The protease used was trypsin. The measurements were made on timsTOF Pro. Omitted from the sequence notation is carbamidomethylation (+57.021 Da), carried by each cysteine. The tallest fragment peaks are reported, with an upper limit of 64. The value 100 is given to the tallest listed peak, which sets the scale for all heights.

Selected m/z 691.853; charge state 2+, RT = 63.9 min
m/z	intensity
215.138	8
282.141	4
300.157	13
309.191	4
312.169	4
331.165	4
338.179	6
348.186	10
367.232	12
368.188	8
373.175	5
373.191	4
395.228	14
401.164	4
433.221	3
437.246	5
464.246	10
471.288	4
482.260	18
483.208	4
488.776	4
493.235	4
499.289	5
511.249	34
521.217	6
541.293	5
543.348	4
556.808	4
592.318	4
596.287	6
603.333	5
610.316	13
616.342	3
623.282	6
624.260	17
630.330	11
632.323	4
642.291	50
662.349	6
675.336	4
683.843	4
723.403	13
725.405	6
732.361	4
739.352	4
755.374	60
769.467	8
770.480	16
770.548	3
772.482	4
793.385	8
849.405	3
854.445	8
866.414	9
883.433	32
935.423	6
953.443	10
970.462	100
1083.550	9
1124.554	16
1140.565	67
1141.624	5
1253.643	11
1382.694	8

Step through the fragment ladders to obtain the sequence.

The neutral mass calculated from the precursor m/z 691.853 and charge 2+ is 1381.691 Da.

Here is the y series, read from the C-terminus and starting from water plus a proton (19.018):
y ion 348.186: +329.168 = unidentified residues
y ion 511.249: +163.063 = Y
y ion 642.291: +131.042 = M
y ion 755.374: +113.083 = L/I
y ion 883.433: +128.059 = Q
y ion 970.462: +87.029 = S
y ion 1083.550: +113.088 = L/I
y ion 1140.565: +57.015 = G
y ion 1253.643: +113.078 = L/I
Gap between the last y ion and the whole peptide (MH+): 129.06 = E

Partial sequence: ELGLSQLMY[329.168]. L = Leu or Ile.

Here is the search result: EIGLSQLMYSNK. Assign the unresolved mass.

Gap 329.168 -> SNK (329.170)
The whole peptide comes to 1381.691 Da, against 1381.691 measured.

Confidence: very high
Ions assigned:
| m/z | ion |
|---|---|
| 215.138 | a2 |
| 282.141 | b3-H2O |
| 300.157 | b3 |
| 331.165 | y3-NH3 |
| 348.186 | y3 |
| 373.191 | QLM internal |
| 395.228 | b4-H2O |
| 482.260 | b5-H2O |
| 493.235 | y4-H2O |
| 511.249 | y4 |
| 610.316 | b6-H2O |
| 642.291 | y5 |
| 723.403 | b7-H2O |
| 755.374 | y6 |
| 854.445 | b8-H2O |
| 866.414 | y7-NH3 |
| 883.433 | y7 |
| 953.443 | y8-NH3 |
| 970.462 | y8 |
| 1083.550 | y9 |
| 1140.565 | y10 |
| 1253.643 | y11 |
| 1382.694 | precursor |